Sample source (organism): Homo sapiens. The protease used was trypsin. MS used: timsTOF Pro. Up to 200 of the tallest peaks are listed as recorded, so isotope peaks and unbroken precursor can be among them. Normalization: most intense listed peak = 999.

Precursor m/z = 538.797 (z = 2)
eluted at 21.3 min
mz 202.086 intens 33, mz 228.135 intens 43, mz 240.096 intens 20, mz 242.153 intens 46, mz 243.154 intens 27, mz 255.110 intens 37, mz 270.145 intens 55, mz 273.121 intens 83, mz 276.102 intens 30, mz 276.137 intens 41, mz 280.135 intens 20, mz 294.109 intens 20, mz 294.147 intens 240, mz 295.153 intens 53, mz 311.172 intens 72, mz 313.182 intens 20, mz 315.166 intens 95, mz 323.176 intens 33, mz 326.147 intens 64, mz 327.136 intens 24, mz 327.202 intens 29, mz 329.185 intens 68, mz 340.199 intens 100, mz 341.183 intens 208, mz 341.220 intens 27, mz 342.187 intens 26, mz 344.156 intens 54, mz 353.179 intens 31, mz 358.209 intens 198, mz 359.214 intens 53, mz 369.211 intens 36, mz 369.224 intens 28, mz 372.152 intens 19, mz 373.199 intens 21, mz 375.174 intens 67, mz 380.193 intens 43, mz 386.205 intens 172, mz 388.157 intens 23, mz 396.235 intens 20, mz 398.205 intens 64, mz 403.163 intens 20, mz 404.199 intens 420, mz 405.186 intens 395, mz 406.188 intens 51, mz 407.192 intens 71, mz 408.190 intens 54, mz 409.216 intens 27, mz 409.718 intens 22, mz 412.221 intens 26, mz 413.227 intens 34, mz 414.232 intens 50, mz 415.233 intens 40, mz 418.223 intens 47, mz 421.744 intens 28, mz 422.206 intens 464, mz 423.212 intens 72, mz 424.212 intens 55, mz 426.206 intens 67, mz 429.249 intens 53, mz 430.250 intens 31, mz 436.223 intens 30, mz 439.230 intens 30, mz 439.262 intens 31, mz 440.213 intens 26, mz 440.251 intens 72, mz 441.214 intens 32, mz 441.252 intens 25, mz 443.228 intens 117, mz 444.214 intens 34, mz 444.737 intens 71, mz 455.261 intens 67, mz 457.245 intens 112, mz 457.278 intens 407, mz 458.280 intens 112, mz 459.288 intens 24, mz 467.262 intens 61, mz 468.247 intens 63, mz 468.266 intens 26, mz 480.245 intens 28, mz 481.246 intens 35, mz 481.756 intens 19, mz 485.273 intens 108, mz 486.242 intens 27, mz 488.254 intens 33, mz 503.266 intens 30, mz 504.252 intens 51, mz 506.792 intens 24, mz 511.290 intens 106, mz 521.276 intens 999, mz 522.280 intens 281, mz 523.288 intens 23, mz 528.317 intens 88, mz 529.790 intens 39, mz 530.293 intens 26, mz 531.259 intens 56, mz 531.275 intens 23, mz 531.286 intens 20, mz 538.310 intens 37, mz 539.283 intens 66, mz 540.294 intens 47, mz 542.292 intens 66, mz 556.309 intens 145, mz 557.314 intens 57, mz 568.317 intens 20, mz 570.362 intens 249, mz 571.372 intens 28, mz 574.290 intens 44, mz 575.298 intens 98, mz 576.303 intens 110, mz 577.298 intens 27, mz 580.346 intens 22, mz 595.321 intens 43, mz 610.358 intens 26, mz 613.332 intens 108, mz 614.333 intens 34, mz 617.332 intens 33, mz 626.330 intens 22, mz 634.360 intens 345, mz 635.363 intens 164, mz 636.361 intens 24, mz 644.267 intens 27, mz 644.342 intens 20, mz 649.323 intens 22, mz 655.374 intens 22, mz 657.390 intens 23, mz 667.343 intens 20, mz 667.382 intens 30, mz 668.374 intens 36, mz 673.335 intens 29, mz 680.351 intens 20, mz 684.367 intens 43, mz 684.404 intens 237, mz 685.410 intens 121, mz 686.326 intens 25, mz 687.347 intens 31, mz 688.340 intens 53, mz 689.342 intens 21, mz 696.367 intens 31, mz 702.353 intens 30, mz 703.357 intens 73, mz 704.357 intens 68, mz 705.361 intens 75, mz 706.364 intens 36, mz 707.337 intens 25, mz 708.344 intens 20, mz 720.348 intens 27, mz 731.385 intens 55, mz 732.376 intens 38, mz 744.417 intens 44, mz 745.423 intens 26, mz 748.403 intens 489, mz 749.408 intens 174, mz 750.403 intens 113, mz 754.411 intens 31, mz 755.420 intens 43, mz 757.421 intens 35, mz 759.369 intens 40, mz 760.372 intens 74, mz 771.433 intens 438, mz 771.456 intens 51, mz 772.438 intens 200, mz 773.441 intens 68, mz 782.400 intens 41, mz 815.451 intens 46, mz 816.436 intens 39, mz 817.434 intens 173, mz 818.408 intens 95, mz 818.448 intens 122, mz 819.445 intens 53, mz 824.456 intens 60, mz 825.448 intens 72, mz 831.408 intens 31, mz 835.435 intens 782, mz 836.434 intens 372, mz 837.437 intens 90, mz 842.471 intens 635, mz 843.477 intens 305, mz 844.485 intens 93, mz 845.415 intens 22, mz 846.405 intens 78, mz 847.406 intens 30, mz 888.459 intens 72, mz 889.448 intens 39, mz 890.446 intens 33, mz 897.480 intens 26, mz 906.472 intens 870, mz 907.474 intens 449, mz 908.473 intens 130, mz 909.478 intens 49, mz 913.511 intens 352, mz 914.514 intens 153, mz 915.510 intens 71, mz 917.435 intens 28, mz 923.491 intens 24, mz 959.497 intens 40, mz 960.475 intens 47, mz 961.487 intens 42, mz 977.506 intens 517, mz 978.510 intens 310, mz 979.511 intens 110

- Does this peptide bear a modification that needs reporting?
  Yes. To report: oxidation on M9.

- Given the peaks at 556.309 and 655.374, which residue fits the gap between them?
  Difference 99.065, in line with valine (V) (residue mass 99.068).

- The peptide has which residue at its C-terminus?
  Lysine (K)

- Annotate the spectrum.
  294.15	y2
422.21	y3
521.28	y4
634.36	y5
748.40	y6
835.44	y7
418.22	y7^2+
906.47	y8
977.51	y9
242.15	b3
329.19	b4
443.23	b5
556.31	b6
655.37	b7
276.14	y2-H2O
358.21	y3-CH4SO
404.20	y3-H2O
405.19	y3-NH3
457.28	y4-CH4SO
503.27	y4-H2O
504.25	y4-NH3
570.36	y5-CH4SO
617.33	y5-NH3
684.40	y6-CH4SO
731.39	y6-NH3
771.43	y7-CH4SO
818.41	y7-NH3
409.22	y7-H2O^2+
842.47	y8-CH4SO
888.46	y8-H2O
889.45	y8-NH3
444.74	y8-H2O^2+
913.51	y9-CH4SO
959.50	y9-H2O
960.48	y9-NH3
311.17	b4-H2O
415.23	a5
528.32	a6
506.79	prec-CH4SO^2+
529.79	prec-H2O^2+
228.14	int(NI)
255.11	int(ASN-H2O)
273.12	int(ASN)
276.10	int(QM(ox))
315.17	int(SNI)
327.20	int(NIV)
341.22	int(IVQ)
344.16	int(AASN)
386.21	int(ASNI)
414.23	int(SNIV)
455.26	int(NIVQ)
488.25	int(IVQM(ox))
295.15	y2 M+1
359.21	y3-CH4SO M+1
406.19	y3-NH3 M+1
409.72	y7-H2O^2+ M+1
423.21	y3 M+1
458.28	y4-CH4SO M+1
522.28	y4 M+1
530.29	prec-H2O^2+ M+1
557.31	b6 M+1
635.36	y5 M+1
636.36	y5 M+2
685.41	y6-CH4SO M+1
749.41	y6 M+1
772.44	y7-CH4SO M+1
773.44	y7-CH4SO M+2
836.43	y7 M+1
837.44	y7 M+2
843.48	y8-CH4SO M+1
844.49	y8-CH4SO M+2
890.45	y8-NH3 M+1
907.47	y8 M+1
908.47	y8 M+2
909.48	y8 M+3
914.51	y9-CH4SO M+1
915.51	y9-CH4SO M+2
978.51	y9 M+1
979.51	y9 M+2

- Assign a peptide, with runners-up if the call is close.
  VAASNIVQM(ox)K
Confidence in the match: secure

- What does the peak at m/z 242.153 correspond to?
  The annotation at m/z 242.153 is b3, which stands for the first 3 residues (VAA), charge 1+.

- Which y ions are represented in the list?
  y2, y3, y4, y5, y6, y7, y8 and y9.

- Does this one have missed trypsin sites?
  None.